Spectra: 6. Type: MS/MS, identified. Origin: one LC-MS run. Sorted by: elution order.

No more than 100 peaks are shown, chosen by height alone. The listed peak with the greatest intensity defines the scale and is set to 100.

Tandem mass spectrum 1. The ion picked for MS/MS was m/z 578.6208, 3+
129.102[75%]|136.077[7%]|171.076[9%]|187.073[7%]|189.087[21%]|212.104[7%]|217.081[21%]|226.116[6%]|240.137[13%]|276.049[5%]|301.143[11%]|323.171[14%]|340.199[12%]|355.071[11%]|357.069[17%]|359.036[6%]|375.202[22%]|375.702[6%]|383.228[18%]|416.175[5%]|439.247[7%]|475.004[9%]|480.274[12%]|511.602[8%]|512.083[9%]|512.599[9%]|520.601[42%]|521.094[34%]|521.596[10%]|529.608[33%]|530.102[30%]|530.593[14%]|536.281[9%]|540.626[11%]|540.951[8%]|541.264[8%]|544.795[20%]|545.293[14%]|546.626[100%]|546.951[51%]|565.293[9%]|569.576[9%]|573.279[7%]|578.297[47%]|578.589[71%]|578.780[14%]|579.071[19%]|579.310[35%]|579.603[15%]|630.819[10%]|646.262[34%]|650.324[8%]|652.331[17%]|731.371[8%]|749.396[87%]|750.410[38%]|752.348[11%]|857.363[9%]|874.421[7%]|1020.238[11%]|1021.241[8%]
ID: SEEKGDPNKPSGFRSV (90%)
Bond coverage: 6 of 15
Identified fragments: 189.087 (a2), 217.081 (b2), 340.199 (int. PNK), 375.202 (y7++), 375.702 (y7++ isotope), 439.247 (y8++), 536.281 (y10-NH3++), 544.795 (y10++), 545.293 (y10++ isotope), 630.819 (y12++), 646.262 (b6), 652.331 (y6), 731.371 (y7-H2O), 749.396 (y7), 857.363 (b8)

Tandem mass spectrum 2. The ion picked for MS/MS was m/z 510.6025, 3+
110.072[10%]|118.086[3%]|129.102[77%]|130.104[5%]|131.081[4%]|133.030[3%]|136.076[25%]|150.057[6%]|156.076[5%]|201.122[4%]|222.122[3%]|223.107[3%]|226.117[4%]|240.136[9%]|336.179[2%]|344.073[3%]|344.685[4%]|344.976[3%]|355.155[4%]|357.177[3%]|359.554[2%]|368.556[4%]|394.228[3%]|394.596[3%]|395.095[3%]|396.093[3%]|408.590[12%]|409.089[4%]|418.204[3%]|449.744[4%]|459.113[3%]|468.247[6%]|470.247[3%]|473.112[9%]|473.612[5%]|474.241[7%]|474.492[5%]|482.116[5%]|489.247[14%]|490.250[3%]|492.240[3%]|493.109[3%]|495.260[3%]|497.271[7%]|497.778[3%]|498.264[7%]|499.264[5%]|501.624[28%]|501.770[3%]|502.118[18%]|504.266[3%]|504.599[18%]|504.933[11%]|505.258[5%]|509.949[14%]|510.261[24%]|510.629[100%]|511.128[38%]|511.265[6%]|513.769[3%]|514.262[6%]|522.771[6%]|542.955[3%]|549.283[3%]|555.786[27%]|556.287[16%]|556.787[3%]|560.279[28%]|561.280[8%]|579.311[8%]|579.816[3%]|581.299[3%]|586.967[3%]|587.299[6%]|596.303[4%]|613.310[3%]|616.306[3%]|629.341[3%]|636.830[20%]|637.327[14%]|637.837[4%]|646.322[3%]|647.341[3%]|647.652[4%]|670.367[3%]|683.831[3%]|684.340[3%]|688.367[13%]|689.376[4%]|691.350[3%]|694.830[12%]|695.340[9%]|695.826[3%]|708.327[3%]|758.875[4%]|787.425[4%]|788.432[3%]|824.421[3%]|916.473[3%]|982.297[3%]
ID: EKDLQEVKAAARDG (99%)
Bond coverage: 10 of 13
Identified fragments: 240.136 (b2-H2O), 336.179 (y7-NH3++), 344.685 (y7++), 355.155 (b3-H2O), 357.177 (int. DLQ), 394.228 (y8++), 418.204 (y4), 449.744 (y9-H2O++), 468.247 (b4-H2O), 489.247 (y5), 490.250 (y5 isotope), 504.599 (prec-H2O+++), 504.933 (prec-H2O+++ isotope), 513.769 (y10-H2O++), 514.262 (y10-NH3++), 522.771 (y10++), 560.279 (y6), 561.280 (y6 isotope), 579.311 (y11++), 579.816 (y11++ isotope), 596.303 (b5-H2O), 636.830 (y12++), 637.327 (y12++ isotope), 670.367 (b12++), 688.367 (y7), 689.376 (y7 isotope), 787.425 (y8), 788.432 (y8 isotope), 824.421 (b7-H2O), 916.473 (y9)

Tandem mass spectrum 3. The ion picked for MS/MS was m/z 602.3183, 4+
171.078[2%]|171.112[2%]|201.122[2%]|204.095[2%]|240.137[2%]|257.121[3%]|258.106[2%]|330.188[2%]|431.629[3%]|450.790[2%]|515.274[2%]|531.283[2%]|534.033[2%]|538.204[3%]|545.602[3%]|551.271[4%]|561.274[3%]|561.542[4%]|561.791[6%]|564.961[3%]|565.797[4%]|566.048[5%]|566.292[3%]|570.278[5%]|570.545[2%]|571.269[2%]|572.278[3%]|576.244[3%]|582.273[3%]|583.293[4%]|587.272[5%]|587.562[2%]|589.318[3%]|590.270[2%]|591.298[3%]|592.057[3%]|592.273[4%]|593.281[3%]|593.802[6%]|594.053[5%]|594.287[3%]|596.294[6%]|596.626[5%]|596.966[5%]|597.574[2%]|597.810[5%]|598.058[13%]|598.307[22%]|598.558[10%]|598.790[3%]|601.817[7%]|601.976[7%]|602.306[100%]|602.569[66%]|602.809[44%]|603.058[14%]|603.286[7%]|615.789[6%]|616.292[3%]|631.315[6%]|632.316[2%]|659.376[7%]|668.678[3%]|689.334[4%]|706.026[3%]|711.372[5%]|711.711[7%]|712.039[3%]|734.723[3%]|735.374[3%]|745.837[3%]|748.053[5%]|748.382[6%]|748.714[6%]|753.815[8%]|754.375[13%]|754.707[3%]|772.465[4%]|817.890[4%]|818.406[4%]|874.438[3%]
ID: RRRGETESEEFEKLKQKQQ (99%)
Bond coverage: 9 of 18
Identified fragments: 257.121 (y2-H2O), 258.106 (y2-NH3), 330.188 (y5++), 450.790 (y7++), 531.283 (y4), 545.602 (b13+++), 551.271 (b9++), 583.293 (b14+++), 597.810 (prec-H2O++++), 598.058 (prec-NH3++++), 598.307 (prec-NH3++++ isotope), 598.558 (prec-NH3++++ 2nd isotope), 615.789 (b10++), 616.292 (b10++ isotope), 659.376 (y5), 668.678 (b16+++), 689.334 (b11++), 711.372 (b17+++), 711.711 (b17+++ isotope), 712.039 (b17+++ 2nd isotope), 772.465 (y6), 817.890 (b13++), 874.438 (b14++)

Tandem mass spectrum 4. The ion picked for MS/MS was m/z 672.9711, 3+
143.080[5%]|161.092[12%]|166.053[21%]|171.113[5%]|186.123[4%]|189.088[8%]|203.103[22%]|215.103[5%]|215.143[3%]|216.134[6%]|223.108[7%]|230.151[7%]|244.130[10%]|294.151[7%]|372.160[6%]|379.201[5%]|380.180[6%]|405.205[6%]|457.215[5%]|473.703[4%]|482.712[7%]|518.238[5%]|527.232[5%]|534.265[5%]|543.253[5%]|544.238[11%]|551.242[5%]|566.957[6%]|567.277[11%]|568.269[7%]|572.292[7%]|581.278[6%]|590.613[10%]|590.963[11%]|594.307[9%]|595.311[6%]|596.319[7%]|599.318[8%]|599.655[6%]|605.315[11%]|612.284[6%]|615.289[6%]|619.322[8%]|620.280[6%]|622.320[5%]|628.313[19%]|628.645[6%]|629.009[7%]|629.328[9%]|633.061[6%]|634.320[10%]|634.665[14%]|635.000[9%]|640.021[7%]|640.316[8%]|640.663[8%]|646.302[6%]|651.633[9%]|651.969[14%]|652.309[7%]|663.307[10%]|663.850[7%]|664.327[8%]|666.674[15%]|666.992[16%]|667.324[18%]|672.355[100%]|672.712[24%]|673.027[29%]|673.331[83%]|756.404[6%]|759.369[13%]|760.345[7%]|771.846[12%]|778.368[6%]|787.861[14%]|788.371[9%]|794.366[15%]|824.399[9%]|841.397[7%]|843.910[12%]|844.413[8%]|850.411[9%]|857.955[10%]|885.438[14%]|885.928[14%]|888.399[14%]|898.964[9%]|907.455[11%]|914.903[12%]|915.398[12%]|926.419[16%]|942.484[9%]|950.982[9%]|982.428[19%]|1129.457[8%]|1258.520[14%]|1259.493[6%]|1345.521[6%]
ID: TSYNRGDSTFESKSYKM(ox) (99%)
Bond coverage: 9 of 16
Identified fragments: 161.092 (a2), 166.053 (y1), 189.088 (b2), 230.151 (y2-CH4SO), 294.151 (y2), 457.215 (y3), 482.712 (b9-H2O++), 518.238 (y8++), 544.238 (y4), 612.284 (y10++), 651.633 (prec-CH4SO+++), 651.969 (prec-CH4SO+++ isotope), 652.309 (prec-CH4SO+++ 2nd isotope), 759.369 (y6), 771.846 (b14-H2O++), 888.399 (y7), 914.903 (y15++), 915.398 (y15++ isotope), 926.419 (b16++), 982.428 (b9), 1258.520 (b11)

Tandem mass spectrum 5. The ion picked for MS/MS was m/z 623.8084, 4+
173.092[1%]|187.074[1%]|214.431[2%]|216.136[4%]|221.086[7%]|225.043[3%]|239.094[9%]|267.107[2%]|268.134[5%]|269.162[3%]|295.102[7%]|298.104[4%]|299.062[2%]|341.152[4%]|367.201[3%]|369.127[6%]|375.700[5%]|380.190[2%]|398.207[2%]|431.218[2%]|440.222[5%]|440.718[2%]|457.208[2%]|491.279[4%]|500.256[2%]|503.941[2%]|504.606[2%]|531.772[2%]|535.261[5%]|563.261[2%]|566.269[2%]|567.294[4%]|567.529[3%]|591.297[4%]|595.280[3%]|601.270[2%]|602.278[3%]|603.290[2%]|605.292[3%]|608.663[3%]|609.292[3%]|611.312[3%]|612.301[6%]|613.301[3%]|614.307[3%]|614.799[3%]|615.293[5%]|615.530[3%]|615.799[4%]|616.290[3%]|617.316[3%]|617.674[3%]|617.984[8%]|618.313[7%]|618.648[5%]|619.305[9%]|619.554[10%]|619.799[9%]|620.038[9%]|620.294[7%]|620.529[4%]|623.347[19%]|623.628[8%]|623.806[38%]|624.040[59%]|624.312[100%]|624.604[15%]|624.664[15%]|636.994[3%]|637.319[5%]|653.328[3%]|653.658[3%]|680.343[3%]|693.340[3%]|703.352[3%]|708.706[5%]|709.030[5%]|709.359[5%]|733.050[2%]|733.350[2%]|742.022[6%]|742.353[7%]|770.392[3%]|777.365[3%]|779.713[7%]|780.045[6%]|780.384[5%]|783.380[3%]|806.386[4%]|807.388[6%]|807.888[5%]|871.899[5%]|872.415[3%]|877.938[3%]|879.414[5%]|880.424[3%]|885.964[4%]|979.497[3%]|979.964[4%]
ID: (pyro)-QDAASKAWRKNKMDESKHEIH (99%)
Bond coverage: 12 of 20
Identified fragments: 268.134 (y4++), 269.162 (y2), 298.104 (b3), 375.700 (y6++), 380.190 (y3-H2O), 398.207 (y3), 431.218 (y7-H2O++), 440.222 (y7++), 500.256 (b13+++), 535.261 (y4), 563.261 (y9++), 566.269 (b6-H2O), 567.294 (y19++++), 611.312 (b11-H2O++), 619.305 (prec-H2O++++), 619.554 (prec-NH3++++), 619.799 (prec-NH3++++ isotope), 623.806 (prec++++), 636.994 (y15+++), 653.328 (b17+++), 653.658 (b17+++ isotope), 708.706 (y17+++), 733.350 (y6-NH3), 742.022 (b19+++), 742.353 (b19+++ isotope), 779.713 (b20+++), 780.045 (b20+++ isotope), 780.384 (b20+++ 2nd isotope), 807.388 (b14++), 807.888 (b14++ isotope), 979.497 (b17++)

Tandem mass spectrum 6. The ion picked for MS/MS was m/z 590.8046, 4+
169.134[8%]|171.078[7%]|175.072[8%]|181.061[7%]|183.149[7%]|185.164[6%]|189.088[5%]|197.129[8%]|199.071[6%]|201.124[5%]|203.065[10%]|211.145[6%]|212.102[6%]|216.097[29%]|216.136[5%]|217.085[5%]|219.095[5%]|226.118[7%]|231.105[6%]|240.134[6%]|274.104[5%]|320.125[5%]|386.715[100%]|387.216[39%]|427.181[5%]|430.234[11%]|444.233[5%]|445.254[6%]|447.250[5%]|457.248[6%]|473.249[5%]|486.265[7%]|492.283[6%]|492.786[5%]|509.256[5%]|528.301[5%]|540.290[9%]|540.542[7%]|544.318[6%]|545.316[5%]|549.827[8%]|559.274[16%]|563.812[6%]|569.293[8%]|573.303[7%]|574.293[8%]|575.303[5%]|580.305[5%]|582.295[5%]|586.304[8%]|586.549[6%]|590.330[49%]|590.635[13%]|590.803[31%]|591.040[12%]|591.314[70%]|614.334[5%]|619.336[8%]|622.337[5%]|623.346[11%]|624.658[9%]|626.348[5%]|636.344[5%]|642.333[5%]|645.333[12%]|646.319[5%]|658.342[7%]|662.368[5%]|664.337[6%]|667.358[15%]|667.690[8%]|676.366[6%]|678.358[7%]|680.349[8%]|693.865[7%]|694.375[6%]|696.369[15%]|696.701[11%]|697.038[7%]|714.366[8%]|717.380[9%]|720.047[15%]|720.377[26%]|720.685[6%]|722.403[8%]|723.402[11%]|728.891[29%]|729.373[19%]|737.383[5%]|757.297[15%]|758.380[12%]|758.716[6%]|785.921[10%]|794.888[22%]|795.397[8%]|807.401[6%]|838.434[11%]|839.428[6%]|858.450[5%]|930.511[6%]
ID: SDASKKRLIEDTEDWRPRTG (99%)
Bond coverage: 9 of 19
Identified fragments: 175.072 (a2), 203.065 (b2), 274.104 (b3), 386.715 (y6++), 387.216 (y6++ isotope), 430.234 (y4), 444.233 (y7++), 540.290 (y18++++), 540.542 (y18++++ isotope), 559.274 (y9++), 586.304 (prec-H2O++++), 586.549 (prec-NH3++++), 590.803 (prec++++), 622.337 (b11++), 624.658 (y15+++), 664.337 (b12-NH3++), 667.358 (y16+++), 667.690 (y16+++ isotope), 696.369 (y17+++), 696.701 (y17+++ isotope), 697.038 (y17+++ 2nd isotope), 720.047 (y18+++), 720.377 (y18+++ isotope), 737.383 (b13++), 758.380 (y19+++), 758.716 (y19+++ isotope), 794.888 (b14++), 795.397 (b14++ isotope)

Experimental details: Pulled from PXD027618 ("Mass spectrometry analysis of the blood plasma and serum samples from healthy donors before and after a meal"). The sample was sourced from Homo sapiens. Healthy donors gave serum before a meal and 3, 5, 7 and 9 h after a meal to follow how microbiota-derived (non-human) peptides in the bloodstream change over time after food intake. Serum peptidomes were searched against a combined human and human-microbiota protein database. Sample details: material: blood serum; clinical group: healthy; extract: endogenous peptides (below 10 kDa ultrafiltrate, C18 desalted). The workflow contained no protease digestion step. The instrument used was Q Exactive HF.